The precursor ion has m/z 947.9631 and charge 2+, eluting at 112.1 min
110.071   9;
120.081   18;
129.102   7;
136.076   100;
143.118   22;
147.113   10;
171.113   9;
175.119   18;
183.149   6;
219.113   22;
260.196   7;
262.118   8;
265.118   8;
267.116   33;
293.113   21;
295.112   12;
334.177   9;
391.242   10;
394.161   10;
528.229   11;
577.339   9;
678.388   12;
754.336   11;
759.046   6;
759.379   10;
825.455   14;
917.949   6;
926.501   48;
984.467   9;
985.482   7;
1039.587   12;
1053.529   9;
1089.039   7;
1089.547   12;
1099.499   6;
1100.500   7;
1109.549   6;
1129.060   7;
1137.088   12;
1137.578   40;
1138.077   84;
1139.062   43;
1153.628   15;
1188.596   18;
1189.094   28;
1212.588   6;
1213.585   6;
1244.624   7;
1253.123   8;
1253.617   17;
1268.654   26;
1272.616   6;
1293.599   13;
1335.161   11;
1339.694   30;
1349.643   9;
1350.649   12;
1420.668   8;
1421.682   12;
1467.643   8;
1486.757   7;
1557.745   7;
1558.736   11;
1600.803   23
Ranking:
#1 YMGGFADNITFTSVMLK (0.99)
PTMs: none
Elemental formula: C86H131N19O25S2
Monoisotopic mass: 1893.9005 Da
Measured neutral mass: 1893.912 Da
Residues whose order the peaks leave open: Y1-M2, S13-V14
Annotation:
mz,ion
136.076,imm. Y
926.501,y8+
267.116,a2+
1339.694,y12+
1268.654,y11+
1600.803,y15+
120.081,imm. F
1153.628,y10+
825.455,y7+
1039.587,y9+
295.112,b2+
678.388,y6+
391.242,y3+
147.113,y1+
577.339,y5+
262.118,internal GGF
1486.757,y13+
129.102,y1-H2O+
260.196,y2+

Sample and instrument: The sample was sourced from Rattus norvegicus. Protease for the digest: trypsin. Fragmentation: HCD; instrument: Orbitrap Exploris 480.